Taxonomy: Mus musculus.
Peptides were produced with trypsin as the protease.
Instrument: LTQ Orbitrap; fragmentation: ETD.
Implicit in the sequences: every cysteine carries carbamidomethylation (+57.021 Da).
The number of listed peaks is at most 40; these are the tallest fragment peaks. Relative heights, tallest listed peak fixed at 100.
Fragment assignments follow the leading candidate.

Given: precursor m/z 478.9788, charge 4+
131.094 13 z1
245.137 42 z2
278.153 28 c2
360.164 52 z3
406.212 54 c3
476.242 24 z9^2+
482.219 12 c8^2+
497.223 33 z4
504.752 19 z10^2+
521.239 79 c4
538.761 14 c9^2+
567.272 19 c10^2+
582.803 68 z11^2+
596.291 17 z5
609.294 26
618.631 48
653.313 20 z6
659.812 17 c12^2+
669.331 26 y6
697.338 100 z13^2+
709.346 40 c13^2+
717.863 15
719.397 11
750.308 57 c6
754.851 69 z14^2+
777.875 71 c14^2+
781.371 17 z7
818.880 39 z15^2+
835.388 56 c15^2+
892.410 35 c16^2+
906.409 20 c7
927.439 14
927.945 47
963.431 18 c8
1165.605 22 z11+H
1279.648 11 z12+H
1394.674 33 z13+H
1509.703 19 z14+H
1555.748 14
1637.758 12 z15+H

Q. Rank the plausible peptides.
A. LM[+15.9949]QDDNRGLGQGVHDNK
Reliability: very strong
Other possibilities: none found